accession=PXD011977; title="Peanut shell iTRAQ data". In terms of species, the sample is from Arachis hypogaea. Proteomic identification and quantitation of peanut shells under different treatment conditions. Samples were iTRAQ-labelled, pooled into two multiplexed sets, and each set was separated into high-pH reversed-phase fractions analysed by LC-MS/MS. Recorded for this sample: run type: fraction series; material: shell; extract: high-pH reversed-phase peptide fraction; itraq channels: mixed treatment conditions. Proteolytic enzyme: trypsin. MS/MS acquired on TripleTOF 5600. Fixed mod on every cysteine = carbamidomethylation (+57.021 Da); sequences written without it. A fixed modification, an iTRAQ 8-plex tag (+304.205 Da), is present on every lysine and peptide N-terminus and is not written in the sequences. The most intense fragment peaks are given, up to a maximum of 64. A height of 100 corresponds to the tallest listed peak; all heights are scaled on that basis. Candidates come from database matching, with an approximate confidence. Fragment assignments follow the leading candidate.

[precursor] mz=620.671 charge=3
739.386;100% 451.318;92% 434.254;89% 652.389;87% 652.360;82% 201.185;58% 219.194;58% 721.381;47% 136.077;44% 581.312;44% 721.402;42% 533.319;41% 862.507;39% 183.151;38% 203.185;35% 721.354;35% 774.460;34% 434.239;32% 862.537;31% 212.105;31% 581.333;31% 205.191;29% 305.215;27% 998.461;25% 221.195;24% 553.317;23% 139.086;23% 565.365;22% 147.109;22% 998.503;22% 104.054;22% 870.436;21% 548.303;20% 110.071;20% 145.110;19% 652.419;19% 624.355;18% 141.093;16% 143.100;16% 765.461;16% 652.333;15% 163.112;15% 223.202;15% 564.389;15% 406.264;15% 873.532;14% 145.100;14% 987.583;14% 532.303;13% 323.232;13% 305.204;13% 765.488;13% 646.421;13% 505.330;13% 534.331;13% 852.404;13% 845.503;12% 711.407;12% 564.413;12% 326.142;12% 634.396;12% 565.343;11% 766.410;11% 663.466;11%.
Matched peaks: [(104.054, "imm(M)"), (305.215, "whole tag"), (406.264, "a1"), (434.254, "b1"), (451.318, "y1"), (565.365, "y2"), (581.333, "b2"), (624.355, "a3"), (652.360, "b3"), (652.389, "y3"), (721.381, "b4-H2O"), (739.386, "b4"), (765.488, "y4"), (845.503, "y5-NH3"), (862.537, "y5"), (870.436, "b5"), (998.503, "b6")]
Peptide call: EFASMQPLSNK
Match confidence: 99%
Formula: C68[13C]14H134N20[15N]2O24S; Calculated mass: 1859.0072 Da; Explained intensity: 40%; Bonds covered: 10 of 10; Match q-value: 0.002; Observed mass: 1858.991 Da; Stretches of unproven order: none